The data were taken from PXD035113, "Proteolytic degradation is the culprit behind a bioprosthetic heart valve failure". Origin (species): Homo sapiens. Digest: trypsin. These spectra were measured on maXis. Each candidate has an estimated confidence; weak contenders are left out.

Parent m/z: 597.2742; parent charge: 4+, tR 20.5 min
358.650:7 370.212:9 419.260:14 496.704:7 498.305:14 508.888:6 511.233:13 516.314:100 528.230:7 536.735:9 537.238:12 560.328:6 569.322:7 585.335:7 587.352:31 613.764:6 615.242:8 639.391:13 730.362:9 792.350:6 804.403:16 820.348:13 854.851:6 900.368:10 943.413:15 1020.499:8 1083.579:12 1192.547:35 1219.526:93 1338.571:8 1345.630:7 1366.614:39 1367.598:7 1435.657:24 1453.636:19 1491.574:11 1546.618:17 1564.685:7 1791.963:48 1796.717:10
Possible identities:
1. INHC[Carbamidomethyl]RFDEFFSEGC[Carbamidomethyl]APGSKK: 0.99
PTMs: carbamidomethylation on C4 and carbamidomethylation on C14 | Calculated mass: 2385.0630 Da | Error: +1.9 ppm | Explained intensity: 59% | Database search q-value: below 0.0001 | Neutral mass: 2385.068 Da | Residues whose order the peaks leave open: I1-D7, G17-K20
Peak identities:
| m/z | ion |
|---|---|
| 419.260 | y4 |
| 516.314 | y5 |
| 587.352 | y6 |
| 804.403 | y8 |
| 943.413 | b7 |
| 536.735 | b8 2+ |
| 1219.526 | b9 |
| 1366.614 | b10 |
| 1453.636 | b11 |
| 528.230 | b12 3+ |
| 820.348 | b13 2+ |
| 900.368 | b14 2+ |
| 498.305 | y5-H2O |
| 730.362 | y7-NH3 |
| 1564.685 | b12-H2O |
| 537.238 | b8 2+ isotope |